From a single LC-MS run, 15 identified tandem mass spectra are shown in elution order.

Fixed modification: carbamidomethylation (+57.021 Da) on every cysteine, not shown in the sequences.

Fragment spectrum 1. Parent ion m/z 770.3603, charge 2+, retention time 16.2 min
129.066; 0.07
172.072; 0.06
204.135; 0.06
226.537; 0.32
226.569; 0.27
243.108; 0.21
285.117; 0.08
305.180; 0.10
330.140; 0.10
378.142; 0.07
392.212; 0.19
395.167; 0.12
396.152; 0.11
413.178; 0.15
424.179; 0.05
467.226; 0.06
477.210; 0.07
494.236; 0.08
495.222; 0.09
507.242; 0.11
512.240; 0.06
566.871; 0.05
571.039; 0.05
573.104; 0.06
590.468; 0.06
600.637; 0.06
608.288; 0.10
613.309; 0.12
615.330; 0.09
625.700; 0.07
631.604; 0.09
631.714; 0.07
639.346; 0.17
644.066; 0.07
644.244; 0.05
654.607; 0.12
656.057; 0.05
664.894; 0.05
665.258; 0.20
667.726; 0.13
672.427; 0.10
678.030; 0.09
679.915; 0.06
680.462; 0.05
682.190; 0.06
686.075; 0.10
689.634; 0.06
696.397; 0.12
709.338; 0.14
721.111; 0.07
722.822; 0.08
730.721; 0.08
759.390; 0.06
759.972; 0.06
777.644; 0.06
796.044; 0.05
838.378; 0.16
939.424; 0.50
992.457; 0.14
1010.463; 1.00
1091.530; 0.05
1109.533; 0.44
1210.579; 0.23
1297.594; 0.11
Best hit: AGNSTVATETTDSTGK
Certainty: 0.99
Monoisotopic mass: 1538.7060 Da
Order not fixed by the main ion series: A1-G2, G15-K16
Marked peaks:
129.066 → b2
172.072 → GN internal
204.135 → y2
243.108 → b3
305.180 → y3
330.140 → b4
392.212 → y4
413.178 → b5-H2O
507.242 → y5
512.240 → b6-H2O
608.288 → y6
709.338 → y7
838.378 → y8
939.424 → y9
992.457 → y10-H2O
1010.463 → y10
1091.530 → y11-H2O
1109.533 → y11
1210.579 → y12
1297.594 → y13

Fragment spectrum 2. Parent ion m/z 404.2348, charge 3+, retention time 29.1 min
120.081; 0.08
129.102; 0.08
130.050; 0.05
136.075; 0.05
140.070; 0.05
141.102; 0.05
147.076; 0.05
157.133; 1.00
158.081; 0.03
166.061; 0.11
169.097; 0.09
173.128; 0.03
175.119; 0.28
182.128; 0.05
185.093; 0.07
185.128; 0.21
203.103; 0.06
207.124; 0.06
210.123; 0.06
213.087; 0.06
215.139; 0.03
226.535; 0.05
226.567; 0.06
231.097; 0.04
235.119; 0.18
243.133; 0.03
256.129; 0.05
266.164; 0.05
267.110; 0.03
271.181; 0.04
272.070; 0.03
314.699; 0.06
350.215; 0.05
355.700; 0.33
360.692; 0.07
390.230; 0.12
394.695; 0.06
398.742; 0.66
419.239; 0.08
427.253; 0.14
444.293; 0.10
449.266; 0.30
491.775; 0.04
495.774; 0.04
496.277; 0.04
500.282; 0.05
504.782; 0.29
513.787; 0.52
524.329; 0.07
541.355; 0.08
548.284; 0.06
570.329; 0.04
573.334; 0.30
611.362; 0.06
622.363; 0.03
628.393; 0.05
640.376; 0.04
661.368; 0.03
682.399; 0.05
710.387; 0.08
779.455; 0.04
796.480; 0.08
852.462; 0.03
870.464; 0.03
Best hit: AIETPASPIRR
Certainty: 0.99
Monoisotopic mass: 1209.6830 Da
Order not fixed by the main ion series: P8-R10
Marked peaks:
141.102 → PA-CO internal
157.133 → a2
169.097 → PA internal
175.119 → y1
185.093 → SP internal
185.128 → b2
203.103 → ET-CO internal
213.087 → ET-H2O internal
215.139 → IE-CO internal
231.097 → ET internal
243.133 → IE internal
256.129 → PAS internal
271.181 → y4(2+)
314.699 → y5(2+)
350.215 → y6(2+)
390.230 → y7-NH3(2+)
398.742 → y7(2+)
449.266 → y8(2+)
504.782 → y9-H2O(2+)
513.787 → y9(2+)
524.329 → y4-NH3
541.355 → y4
570.329 → y10(2+)
611.362 → y5-NH3
622.363 → PASPIR internal
628.393 → y5
682.399 → y6-NH3
779.455 → y7-NH3
796.480 → y7

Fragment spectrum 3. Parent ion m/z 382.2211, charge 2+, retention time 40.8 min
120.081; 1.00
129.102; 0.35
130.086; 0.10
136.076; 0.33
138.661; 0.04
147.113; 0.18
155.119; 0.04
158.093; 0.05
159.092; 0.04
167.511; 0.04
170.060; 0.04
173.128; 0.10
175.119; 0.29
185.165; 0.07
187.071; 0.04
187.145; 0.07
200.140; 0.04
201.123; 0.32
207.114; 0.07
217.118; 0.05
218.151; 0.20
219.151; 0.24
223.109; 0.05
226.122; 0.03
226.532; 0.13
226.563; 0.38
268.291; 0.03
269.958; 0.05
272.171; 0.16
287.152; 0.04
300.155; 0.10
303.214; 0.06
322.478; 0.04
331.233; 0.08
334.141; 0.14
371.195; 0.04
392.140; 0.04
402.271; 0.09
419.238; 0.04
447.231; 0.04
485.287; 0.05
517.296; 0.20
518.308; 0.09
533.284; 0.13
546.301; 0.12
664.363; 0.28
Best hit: VFDALAK
Certainty: 0.99
Monoisotopic mass: 762.4276 Da
Order not fixed by the main ion series: none
Marked peaks:
120.081 → immonium F
129.102 → y1-H2O
130.086 → y1-NH3
147.113 → y1
187.071 → DA internal
200.140 → y2-H2O
201.123 → y2-NH3
218.151 → y2
219.151 → a2
300.155 → DAL internal
331.233 → y3
334.141 → FDA internal
371.195 → DALA internal
402.271 → y4
517.296 → y5
546.301 → b5
664.363 → y6

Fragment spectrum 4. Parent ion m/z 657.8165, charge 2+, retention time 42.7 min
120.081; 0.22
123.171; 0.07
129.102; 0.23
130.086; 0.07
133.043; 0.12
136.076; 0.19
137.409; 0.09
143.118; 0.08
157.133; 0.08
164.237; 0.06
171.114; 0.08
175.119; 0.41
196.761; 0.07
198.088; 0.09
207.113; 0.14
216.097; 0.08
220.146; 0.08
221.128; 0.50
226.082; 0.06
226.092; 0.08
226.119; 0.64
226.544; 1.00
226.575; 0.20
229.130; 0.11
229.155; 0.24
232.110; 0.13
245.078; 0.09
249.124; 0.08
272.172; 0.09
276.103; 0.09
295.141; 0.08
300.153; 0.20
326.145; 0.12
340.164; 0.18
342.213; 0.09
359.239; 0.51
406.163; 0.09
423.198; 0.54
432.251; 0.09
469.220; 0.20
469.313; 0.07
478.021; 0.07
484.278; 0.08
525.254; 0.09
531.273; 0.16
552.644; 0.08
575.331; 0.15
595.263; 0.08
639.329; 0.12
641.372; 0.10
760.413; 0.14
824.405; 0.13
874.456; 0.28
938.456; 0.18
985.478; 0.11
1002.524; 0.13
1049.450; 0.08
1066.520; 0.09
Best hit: TFQNGQAVFM(ox)R
Certainty: 0.99
Monoisotopic mass: 1313.6187 Da
Order not fixed by the main ion series: T1-F2, G5-Q6, A7-V8, F9-M10
Marked peaks:
120.081 → immonium F
175.119 → y1
221.128 → a2
249.124 → b2
469.220 → y3
525.254 → y9-NH3(2+)
575.331 → y5-CH4SO
639.329 → y5
760.413 → y7-CH4SO
824.405 → y7
874.456 → y8-CH4SO
938.456 → y8
1066.520 → y9

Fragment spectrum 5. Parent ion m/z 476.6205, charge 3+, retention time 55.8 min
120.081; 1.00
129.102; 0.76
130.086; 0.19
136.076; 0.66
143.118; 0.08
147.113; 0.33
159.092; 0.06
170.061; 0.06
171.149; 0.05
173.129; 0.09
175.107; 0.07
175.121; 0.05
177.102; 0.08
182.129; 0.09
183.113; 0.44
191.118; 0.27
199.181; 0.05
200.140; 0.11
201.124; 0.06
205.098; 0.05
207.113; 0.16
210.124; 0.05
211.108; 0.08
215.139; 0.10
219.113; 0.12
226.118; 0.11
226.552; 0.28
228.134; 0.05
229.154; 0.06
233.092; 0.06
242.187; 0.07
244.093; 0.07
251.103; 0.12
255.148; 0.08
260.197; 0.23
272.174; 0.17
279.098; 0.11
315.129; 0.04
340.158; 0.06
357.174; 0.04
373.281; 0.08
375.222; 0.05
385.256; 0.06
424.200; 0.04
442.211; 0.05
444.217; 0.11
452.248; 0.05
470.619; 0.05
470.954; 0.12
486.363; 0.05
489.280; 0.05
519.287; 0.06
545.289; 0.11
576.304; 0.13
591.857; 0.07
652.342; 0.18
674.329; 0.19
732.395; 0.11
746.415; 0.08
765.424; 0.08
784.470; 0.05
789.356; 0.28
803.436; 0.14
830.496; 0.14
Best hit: QVELKTNELLLK
Certainty: 0.99
Monoisotopic mass: 1426.8395 Da
Order not fixed by the main ion series: Q1-V2, L4-K5, T6-E8
Marked peaks:
129.102 → y1-H2O
130.086 → y1-NH3
147.113 → y1
200.140 → a2
210.124 → b2-H2O
211.108 → b2-NH3
228.134 → b2
242.187 → y2-H2O
260.197 → y2
357.174 → b3
373.281 → y3
452.248 → b4-H2O
470.619 → precursor-H2O(3+)
486.363 → y4
519.287 → b9-H2O(2+)
591.857 → y10-H2O(2+)
830.496 → y7

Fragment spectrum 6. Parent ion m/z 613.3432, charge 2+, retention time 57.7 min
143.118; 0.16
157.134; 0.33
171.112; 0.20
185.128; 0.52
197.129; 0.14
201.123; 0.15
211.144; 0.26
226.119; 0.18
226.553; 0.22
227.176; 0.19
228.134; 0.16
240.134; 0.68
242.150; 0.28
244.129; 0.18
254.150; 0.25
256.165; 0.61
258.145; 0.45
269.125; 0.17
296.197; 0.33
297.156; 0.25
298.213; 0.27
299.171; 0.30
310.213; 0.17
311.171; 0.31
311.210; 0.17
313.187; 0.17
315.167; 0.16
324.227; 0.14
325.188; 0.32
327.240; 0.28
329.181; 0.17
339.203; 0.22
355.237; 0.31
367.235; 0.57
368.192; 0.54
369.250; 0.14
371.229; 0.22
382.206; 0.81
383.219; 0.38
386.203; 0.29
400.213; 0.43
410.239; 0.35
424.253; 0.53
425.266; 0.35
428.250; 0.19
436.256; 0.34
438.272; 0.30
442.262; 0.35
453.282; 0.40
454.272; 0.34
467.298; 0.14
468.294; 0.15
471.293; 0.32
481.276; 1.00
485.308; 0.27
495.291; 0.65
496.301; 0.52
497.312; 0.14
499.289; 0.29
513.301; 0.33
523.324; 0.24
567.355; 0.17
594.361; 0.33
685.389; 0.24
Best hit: ALLENPNVDLK
Certainty: 0.90
Monoisotopic mass: 1224.6714 Da
Order not fixed by the main ion series: A1-L2, P6-K11
Marked peaks:
157.134 → a2
185.128 → b2
298.213 → b3
400.213 → y7(2+)
685.389 → y6
Another precursor seems to contribute: VAGPGLVMEQVK (2+, m/z 614.34): b2 171.112, b3 228.134, b4 325.188, b5 382.206, b6 495.291, b7 594.361

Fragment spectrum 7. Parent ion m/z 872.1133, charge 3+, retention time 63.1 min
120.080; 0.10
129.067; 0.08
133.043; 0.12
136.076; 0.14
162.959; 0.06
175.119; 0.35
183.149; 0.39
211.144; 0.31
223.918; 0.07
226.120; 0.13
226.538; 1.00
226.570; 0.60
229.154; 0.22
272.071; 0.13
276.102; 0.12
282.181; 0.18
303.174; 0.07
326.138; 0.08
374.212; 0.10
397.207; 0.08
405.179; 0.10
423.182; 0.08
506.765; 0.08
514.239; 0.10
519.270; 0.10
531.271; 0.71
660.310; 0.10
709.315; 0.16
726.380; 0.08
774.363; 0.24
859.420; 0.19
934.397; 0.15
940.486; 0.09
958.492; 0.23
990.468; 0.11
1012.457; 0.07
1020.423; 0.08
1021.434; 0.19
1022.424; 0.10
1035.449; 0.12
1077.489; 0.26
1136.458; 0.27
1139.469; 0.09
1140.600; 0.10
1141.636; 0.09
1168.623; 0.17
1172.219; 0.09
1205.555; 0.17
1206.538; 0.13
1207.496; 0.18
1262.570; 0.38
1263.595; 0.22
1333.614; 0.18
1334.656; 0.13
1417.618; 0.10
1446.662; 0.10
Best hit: TLRENGVSTPIIAGGASMNEELAQR
Certainty: 0.90
Monoisotopic mass: 2613.3181 Da
Order not fixed by the main ion series: T1-T9, P10-I11, G15-A16, N19-L22
Marked peaks:
175.119 → y1
303.174 → y2
374.212 → y3
519.270 → b10-H2O(2+)
859.420 → y7
940.486 → b9-H2O
958.492 → b9
990.468 → y8
1077.489 → y9
1168.623 → b11
1205.555 → y11
1262.570 → y12
1333.614 → y13

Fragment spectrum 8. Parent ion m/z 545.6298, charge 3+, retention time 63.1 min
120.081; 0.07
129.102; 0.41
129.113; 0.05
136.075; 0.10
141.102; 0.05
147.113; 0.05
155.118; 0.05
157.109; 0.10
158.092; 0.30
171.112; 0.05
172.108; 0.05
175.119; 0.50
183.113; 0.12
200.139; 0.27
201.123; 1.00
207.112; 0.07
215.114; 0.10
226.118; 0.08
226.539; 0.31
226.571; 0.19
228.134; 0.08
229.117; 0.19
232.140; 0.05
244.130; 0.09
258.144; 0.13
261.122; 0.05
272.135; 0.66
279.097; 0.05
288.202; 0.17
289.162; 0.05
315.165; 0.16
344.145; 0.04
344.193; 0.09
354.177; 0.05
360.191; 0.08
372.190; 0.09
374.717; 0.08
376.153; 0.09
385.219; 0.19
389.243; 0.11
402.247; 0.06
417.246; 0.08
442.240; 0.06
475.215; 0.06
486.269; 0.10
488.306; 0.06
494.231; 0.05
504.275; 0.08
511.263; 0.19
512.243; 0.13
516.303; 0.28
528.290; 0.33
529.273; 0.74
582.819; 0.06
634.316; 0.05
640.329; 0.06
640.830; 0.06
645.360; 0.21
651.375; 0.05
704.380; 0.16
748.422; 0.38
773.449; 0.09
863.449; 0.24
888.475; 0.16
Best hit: NLKDYIDKEVELR
Certainty: 0.99
Monoisotopic mass: 1633.8675 Da
Order not fixed by the main ion series: N1-L2, E9-V10
Marked peaks:
129.113 → immonium R
136.075 → immonium Y
157.109 → y1-H2O
158.092 → y1-NH3
175.119 → y1
200.139 → a2
228.134 → b2
288.202 → y2
417.246 → y3
582.819 → y9(2+)
634.316 → b5
640.329 → y10(2+)
640.830 → y10(2+) 13C
645.360 → y5
704.380 → y11(2+)
773.449 → y6
888.475 → y7

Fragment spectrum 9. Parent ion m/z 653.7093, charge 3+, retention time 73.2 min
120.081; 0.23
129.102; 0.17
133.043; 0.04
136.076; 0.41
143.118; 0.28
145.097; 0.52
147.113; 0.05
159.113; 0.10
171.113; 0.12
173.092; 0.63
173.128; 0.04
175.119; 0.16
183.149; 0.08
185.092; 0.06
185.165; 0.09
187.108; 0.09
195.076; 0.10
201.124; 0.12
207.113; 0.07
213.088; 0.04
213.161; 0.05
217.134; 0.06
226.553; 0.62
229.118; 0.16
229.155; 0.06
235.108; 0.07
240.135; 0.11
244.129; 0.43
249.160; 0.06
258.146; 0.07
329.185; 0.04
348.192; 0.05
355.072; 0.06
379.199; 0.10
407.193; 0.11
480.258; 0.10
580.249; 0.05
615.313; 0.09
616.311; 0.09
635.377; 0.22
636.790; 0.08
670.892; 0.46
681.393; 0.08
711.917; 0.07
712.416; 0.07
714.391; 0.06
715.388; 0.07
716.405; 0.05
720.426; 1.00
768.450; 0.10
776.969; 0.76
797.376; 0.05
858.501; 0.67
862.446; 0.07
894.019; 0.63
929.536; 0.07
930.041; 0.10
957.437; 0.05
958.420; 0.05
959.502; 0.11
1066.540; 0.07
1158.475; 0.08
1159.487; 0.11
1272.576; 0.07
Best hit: TAAYIVAINRVANAVKER
Certainty: 0.99
Monoisotopic mass: 1958.1061 Da
Order not fixed by the main ion series: I8-A12, N13-E17
Marked peaks:
136.076 → immonium Y
143.118 → VA-CO internal
145.097 → a2
171.113 → VA internal
173.092 → b2
175.119 → y1
185.165 → IV-CO internal
207.113 → AY-CO internal
213.161 → IV internal
235.108 → AY internal
240.135 → KE-H2O internal
244.129 → b3
258.146 → KE internal
348.192 → AYI internal
379.199 → a4
407.193 → b4
635.377 → y11(2+)
670.892 → y12(2+)
711.917 → y13-NH3(2+)
712.416 → y13-NH3(2+) 13C
716.405 → y6
720.426 → y13(2+)
768.450 → y14-NH3(2+)
776.969 → y14(2+)
858.501 → y15(2+)
894.019 → y16(2+)
929.536 → y17(2+)
930.041 → y17(2+) 13C

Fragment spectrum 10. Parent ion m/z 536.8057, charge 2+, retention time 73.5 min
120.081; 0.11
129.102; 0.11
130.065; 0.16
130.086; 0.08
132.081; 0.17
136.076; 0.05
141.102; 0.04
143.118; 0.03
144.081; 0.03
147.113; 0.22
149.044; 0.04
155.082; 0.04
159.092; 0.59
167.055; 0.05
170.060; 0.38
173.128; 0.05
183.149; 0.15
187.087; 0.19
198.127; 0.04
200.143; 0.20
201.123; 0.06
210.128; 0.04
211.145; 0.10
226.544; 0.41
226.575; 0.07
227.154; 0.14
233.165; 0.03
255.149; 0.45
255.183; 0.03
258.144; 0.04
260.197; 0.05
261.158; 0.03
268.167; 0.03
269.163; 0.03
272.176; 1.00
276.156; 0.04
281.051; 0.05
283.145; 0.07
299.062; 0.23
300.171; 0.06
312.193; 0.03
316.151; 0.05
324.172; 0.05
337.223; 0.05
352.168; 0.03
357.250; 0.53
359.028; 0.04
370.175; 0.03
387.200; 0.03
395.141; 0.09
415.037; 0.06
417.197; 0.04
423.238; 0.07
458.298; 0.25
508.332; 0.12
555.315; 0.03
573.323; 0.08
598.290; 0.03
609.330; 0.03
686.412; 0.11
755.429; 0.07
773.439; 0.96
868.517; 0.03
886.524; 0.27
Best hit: WISLDTPIK
Certainty: 0.99
Monoisotopic mass: 1071.5964 Da
Order not fixed by the main ion series: none
Marked peaks:
129.102 → y1-H2O
130.086 → y1-NH3
147.113 → y1
159.092 → immonium W
173.128 → IS-CO internal
183.149 → PI-CO internal
201.123 → IS internal
211.145 → PI internal
260.197 → y2
272.176 → a2
300.171 → b2
312.193 → TPI internal
316.151 → SLD internal
357.250 → y3
387.200 → b3
417.197 → SLDT internal
458.298 → y4
555.315 → y5-H2O
573.323 → y5
686.412 → y6
755.429 → y7-H2O
773.439 → y7
868.517 → y8-H2O
886.524 → y8

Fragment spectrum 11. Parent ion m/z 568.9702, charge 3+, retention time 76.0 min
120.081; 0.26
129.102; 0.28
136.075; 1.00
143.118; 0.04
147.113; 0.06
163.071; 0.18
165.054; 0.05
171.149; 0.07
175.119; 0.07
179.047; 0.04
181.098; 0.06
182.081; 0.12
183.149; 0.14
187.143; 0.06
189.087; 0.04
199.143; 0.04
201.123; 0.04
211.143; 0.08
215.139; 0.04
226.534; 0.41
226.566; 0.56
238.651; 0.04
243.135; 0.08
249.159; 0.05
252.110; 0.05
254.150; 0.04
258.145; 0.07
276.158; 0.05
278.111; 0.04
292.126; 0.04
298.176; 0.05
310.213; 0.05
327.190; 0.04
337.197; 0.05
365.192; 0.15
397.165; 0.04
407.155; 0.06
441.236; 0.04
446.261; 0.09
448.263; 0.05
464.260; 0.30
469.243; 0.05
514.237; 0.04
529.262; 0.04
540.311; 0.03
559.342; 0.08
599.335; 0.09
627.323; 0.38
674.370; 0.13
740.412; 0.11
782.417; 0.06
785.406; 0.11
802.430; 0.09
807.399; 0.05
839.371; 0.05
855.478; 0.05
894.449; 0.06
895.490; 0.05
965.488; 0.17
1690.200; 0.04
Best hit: HGGIVYIYQDLGLEK
Certainty: 0.99
Monoisotopic mass: 1703.8883 Da
Order not fixed by the main ion series: H1-G3, G12-L13
Marked peaks:
129.102 → y1-H2O
136.075 → immonium Y
147.113 → y1
215.139 → LE-CO internal
243.135 → LE internal
252.110 → b3
258.145 → y2-H2O
276.158 → y2
292.126 → YQ internal
337.197 → a4
365.192 → b4
407.155 → YQD internal
446.261 → y4
464.260 → b5
559.342 → y5
627.323 → b6
674.370 → y6
740.412 → b7
785.406 → y7-NH3
802.430 → y7
965.488 → y8

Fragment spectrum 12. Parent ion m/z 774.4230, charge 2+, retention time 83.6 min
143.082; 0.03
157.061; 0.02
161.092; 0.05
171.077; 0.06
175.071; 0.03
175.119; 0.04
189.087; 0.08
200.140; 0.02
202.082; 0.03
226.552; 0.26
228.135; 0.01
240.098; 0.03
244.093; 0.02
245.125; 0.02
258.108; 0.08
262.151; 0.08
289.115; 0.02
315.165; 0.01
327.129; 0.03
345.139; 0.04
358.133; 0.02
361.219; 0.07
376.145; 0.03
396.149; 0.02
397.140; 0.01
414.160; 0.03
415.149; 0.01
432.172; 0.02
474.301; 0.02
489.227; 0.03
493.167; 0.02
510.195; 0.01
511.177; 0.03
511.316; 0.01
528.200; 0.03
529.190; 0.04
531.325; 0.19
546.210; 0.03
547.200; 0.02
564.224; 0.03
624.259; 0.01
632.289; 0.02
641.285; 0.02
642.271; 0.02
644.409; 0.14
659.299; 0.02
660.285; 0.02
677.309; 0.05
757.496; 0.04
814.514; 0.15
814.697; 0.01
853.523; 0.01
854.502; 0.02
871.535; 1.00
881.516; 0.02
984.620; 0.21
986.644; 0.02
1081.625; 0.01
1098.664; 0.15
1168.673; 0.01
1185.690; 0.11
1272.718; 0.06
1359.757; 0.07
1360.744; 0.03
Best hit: STSSSNIGGLIGLVSR
Certainty: 0.99
Monoisotopic mass: 1546.8315 Da
Order not fixed by the main ion series: S1-T2
Marked peaks:
157.061 → SS-H2O internal
161.092 → a2
171.077 → b2-H2O
175.071 → SS internal
175.119 → y1
189.087 → b2
200.140 → NI-CO internal
202.082 → SN internal
228.135 → NI internal
245.125 → y2-NH3
258.108 → b3-H2O
262.151 → y2
289.115 → SSN internal
315.165 → SNI internal
345.139 → b4-H2O
361.219 → y3
376.145 → SSSN internal
432.172 → b5-H2O
474.301 → y4
531.325 → y5
546.210 → b6-H2O
547.200 → b6-NH3
564.224 → b6
644.409 → y6
659.299 → b7-H2O
660.285 → b7-NH3
677.309 → b7
757.496 → y7
814.514 → y8
853.523 → y9-H2O
854.502 → y9-NH3
871.535 → y9
984.620 → y10
1098.664 → y11
1168.673 → y12-NH3
1185.690 → y12
1272.718 → y13
1359.757 → y14

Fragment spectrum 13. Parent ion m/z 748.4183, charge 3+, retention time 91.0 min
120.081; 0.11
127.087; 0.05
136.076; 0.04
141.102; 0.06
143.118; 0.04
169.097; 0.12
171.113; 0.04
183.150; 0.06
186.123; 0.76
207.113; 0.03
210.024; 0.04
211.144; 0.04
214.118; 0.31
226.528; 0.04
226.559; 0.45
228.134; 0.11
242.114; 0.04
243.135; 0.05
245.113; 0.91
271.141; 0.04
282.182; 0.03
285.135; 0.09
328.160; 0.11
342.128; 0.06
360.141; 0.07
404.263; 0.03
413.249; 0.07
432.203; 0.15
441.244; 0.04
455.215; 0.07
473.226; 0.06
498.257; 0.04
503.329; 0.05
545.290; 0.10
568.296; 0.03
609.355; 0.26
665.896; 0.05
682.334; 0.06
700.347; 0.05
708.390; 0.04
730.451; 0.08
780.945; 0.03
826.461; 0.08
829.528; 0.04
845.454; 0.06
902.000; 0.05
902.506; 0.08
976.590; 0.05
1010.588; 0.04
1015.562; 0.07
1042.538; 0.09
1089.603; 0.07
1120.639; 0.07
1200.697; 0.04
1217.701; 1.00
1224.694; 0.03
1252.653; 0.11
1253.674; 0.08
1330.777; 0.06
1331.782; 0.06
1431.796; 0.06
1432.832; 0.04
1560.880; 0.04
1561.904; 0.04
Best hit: NVGGIIEETLPGSFVQVVTRK
Certainty: 0.99
Monoisotopic mass: 2242.2321 Da
Order not fixed by the main ion series: N1-V2, E8-T9, G12-S13, Q16-V17, T19-K21
Marked peaks:
120.081 → immonium F
143.118 → GI-CO internal
171.113 → GI internal
183.150 → LP-CO internal
186.123 → a2
211.144 → LP internal
214.118 → b2
228.134 → VQ internal
242.114 → PGS internal
243.135 → IE internal
271.141 → b3
328.160 → b4
342.128 → EET-H2O internal
360.141 → EET internal
404.263 → y3
413.249 → a5
441.244 → b5
473.226 → IEET internal
503.329 → y4
609.355 → y11(2+)
665.896 → y12(2+)
730.451 → y6
780.945 → y14(2+)
829.528 → y7
845.454 → y15(2+)
902.000 → y16(2+)
902.506 → y16(2+) 13C
976.590 → y8
1015.562 → y19(2+)
1120.639 → y10
1200.697 → y11-NH3
1217.701 → y11
1330.777 → y12
1331.782 → y12 13C
1560.880 → y14

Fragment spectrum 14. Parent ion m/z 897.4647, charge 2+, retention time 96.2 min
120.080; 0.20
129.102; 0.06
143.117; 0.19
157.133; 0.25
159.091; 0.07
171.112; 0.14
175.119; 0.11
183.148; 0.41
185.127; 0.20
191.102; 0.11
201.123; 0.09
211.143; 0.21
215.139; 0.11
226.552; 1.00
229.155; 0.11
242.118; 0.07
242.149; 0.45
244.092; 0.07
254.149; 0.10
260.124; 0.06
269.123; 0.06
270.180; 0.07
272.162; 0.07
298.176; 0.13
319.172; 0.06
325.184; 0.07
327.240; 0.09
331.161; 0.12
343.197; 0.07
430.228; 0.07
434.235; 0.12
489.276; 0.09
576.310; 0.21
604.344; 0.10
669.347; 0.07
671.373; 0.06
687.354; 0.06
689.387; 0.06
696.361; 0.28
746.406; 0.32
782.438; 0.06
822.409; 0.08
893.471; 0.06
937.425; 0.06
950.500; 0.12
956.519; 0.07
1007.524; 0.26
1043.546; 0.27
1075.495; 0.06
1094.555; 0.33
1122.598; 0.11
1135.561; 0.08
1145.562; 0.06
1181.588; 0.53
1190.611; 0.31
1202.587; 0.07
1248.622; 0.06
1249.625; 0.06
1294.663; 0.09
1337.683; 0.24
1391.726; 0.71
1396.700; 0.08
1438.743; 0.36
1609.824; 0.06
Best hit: GLVQDAM(ox)FNVVGIWTK
Certainty: 0.90
Monoisotopic mass: 1792.9182 Da
Order not fixed by the main ion series: G1-L2, D5-V11, G12-I13, W14-K16
Marked peaks:
120.080 → immonium F
129.102 → y1-H2O
143.117 → a2
159.091 → immonium W
171.112 → b2
270.180 → b3
434.235 → y3
604.344 → y5
1190.611 → b11
1396.700 → y12

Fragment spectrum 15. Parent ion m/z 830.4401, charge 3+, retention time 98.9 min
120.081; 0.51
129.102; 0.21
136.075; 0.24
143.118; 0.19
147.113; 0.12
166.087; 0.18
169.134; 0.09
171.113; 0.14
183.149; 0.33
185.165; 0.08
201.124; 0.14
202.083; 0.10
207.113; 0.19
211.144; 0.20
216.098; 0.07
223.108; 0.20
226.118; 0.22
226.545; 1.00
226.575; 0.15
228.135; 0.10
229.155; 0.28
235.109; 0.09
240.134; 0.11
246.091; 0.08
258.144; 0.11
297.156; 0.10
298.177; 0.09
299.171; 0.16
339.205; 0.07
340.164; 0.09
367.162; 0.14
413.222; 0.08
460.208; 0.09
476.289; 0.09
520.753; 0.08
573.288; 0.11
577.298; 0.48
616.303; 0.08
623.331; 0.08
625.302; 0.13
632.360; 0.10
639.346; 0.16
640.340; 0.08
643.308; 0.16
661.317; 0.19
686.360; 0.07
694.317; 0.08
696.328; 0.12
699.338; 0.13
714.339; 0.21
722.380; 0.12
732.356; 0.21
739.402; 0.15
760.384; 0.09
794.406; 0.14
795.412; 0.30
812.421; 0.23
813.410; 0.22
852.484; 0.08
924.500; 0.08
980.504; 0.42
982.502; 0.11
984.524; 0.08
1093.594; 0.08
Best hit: LANVQNVLVAEMNLGQYASEVVK
Certainty: 0.90
Monoisotopic mass: 2488.2996 Da
Order not fixed by the main ion series: L1-N3, V4-Q5, V9-N13, G15-Q16, A18-V22
Marked peaks:
129.102 → y1-H2O
136.075 → immonium Y
147.113 → y1
229.155 → y2-NH3
299.171 → b3
632.360 → y6
640.340 → b6
661.317 → y12-NH3(2+)
722.380 → b7-NH3
739.402 → b7
795.412 → y7
852.484 → b8
980.504 → y9
982.502 → y18(2+)
1093.594 → y10

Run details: The sample originates from Fervidobacterium changbaicum. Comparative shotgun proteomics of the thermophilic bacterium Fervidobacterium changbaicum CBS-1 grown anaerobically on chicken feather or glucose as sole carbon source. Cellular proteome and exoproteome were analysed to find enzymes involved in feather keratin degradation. Bead-beating protein extraction, short SDS-PAGE migration, single band excision, cysteine alkylation, trypsin digestion; Exploris 480 data-dependent acquisition, label-free spectral counting. Experimental condition: strain: CBS-1; genome: CP026721. Digestion was done with trypsin. Analysis was carried out on Orbitrap Exploris 480.